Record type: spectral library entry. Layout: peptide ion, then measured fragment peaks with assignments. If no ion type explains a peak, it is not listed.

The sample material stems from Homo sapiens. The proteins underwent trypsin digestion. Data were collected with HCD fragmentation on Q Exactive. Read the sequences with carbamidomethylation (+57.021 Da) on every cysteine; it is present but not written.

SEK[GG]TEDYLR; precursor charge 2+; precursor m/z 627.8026
102.0556=9.8 immonium E
136.0760=9.6 immonium Y
175.1192=36.4 y1
189.0873=37.1 a2
217.0821=15.9 b2
288.2043=13.6 y2
344.1942=6.7 internal-K[GG]T
372.1879=8.0 internal-EK[GG]
441.2093=7.0 b3-H2O
451.2672=41.3 y3
459.2207=29.7 b3
510.7593=8.0 y7-H2O²⁺
519.7664=27.4 y7²⁺
566.2949=28.2 y4
575.2816=6.6 y8-H2O²⁺
618.7963=7.2 parent-H2O²⁺
695.3379=39.8 y5
778.3741=6.6 y6-H2O
796.3859=100.0 y6
1038.5256=22.6 y7
Reliability: near certain

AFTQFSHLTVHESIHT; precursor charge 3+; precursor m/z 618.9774
101.0718=8.3 immonium Q
102.0557=5.0 y1-H2O
110.0720=100.0 immonium H
120.0661=3.3 y1
120.0814=93.8 immonium F
173.1289=3.8 internal-TV-CO
191.1183=73.0 a2
201.1236=3.9 internal-TV
212.1034=4.5 internal-TQ-H2O
219.1134=23.8 b2
223.1557=4.2 internal-HL-CO
225.0986=6.4 internal-SH
230.1142=16.7 internal-TQ
239.1144=19.5 y2-H2O
251.1507=8.7 internal-HL
257.1251=27.3 y2
267.1092=4.1 internal-HE
302.1504=3.8 b3-H2O
320.1614=3.4 b3
338.1827=6.2 internal-SHL
353.1700=4.8 y6-H2O²⁺
362.1757=4.5 y6²⁺
372.1676=6.5 internal-FSH
439.2302=3.6 y4-H2O
467.2279=6.8 internal-TVHE
586.2838=4.6 y5
587.3070=4.8 y10²⁺
630.8256=4.8 y11²⁺
704.3573=6.9 y12²⁺
723.3448=6.0 y6
759.8746=6.3 y13-NH3²⁺
768.3871=3.8 y13²⁺
818.9102=5.4 y14²⁺
923.4619=5.3 y8
1036.5450=3.7 y9
Reliability: near certain